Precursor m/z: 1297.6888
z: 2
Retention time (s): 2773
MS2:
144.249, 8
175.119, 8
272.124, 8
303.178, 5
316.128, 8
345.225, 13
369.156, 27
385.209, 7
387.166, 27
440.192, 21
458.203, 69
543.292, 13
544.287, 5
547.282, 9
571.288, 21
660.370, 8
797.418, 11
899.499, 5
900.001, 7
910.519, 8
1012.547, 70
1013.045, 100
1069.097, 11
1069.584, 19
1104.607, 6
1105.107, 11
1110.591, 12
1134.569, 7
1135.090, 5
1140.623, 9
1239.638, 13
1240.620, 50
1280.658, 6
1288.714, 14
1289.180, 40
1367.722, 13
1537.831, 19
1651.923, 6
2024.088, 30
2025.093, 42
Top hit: EWAAIPEFLGLKEAELHISDAVR, high
Mods: none; Formula: C119H184N30O35; Precursor mass error: +3.5 ppm; Explained intensity: 81%; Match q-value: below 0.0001; Taxon: Akkermansia muciniphila; Measured neutral mass: 2593.363 Da; Order taken from the database: E1-W2, P6-E7, F8-L9, G10-L11, A14-E15, S19-D20, A21-V22
Assigned peaks: 175.119 (y1); 316.128 (b2); 345.225 (y3); 369.156 (b3-18); 387.166 (b3); 440.192 (b4-18); 458.203 (b4); 543.292 (a5); 547.282 (y5); 571.288 (b5); 660.370 (y6); 797.418 (y7); 899.499 (y16^2); 900.001 (y16^2+i); 910.519 (y8); 1012.547 (y18^2); 1013.045 (y18^2+i); 1069.097 (y19^2); 1104.607 (y20^2); 1105.107 (y20^2+i); 1110.591 (y10); 1239.638 (y11); 1289.180 (p-17^2); 1367.722 (y12); 1537.831 (y14); 2024.088 (y18); 2025.093 (y18+i)

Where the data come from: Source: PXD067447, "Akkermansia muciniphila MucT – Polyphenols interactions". Derived from Akkermansia muciniphila ATCC BAA-835. Sample conditions: strain: MucT (ATCC BAA-835); material: cells; medium: basal medium; treatment: vehicle control; time: 12 h. The proteins were cleaved with trypsin. Peptides were fragmented with HCD and the spectra were recorded on Orbitrap Exploris 480.